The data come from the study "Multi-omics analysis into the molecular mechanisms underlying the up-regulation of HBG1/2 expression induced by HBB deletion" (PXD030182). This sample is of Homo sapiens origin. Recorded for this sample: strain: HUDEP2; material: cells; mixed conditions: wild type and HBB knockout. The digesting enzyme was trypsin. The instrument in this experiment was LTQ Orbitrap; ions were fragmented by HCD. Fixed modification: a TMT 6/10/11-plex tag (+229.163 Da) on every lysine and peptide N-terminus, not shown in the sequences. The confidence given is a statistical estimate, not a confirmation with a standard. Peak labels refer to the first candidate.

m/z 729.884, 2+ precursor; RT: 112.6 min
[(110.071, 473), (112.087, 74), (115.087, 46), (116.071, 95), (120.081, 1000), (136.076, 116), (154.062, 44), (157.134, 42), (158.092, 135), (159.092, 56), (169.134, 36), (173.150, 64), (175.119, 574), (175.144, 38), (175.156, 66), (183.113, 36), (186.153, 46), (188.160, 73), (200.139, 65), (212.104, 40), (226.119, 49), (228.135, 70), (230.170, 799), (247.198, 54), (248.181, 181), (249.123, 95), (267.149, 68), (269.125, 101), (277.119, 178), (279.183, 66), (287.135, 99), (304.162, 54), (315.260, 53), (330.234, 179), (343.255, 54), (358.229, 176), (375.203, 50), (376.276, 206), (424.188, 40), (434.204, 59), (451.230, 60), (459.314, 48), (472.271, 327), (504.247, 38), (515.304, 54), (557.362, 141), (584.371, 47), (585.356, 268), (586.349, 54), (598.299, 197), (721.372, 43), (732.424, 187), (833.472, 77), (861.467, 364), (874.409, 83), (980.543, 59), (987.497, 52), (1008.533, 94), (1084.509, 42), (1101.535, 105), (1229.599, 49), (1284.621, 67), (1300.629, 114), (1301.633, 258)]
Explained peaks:
| m/z | ion |
|---|---|
| 175.119 | y1 |
| 304.162 | y2 |
| 451.230 | y3 |
| 598.299 | y4 |
| 874.409 | y6 |
| 987.497 | y7 |
| 1101.535 | y8 |
| 358.229 | b1 |
| 472.271 | b2 |
| 585.356 | b3 |
| 732.424 | b4 |
| 861.467 | b5 |
| 1008.533 | b6 |
| 158.092 | y1-NH3 |
| 287.135 | y2-NH3 |
| 434.204 | y3-NH3 |
| 1084.509 | y8-NH3 |
| 330.234 | a1 |
| 557.362 | a3 |
| 833.472 | a5 |
| 980.543 | a6 |
| 721.372 | precursor-NH3²⁺ |
| 200.139 | int NI-CO |
| 228.135 | int NI |
| 249.123 | int FE-CO |
| 277.119 | int FE |
| 375.203 | int NIF |
| 424.188 | int FEF |
| 504.247 | int NIFE |
| 112.087 | imm. R-NH3 |
| 120.081 | imm. F |
| 230.170 | tag ion |
Rank 1: QNIFEFFER, 0.99
Mods: only the fixed ones
Monoisotopic mass: 1457.7506 Da
Matched intensity: 67%
Source protein: CCAAT/enhancer-binding protein zeta (CEBPZ, Q03701)
Position in protein: 164-172
Organism: Homo sapiens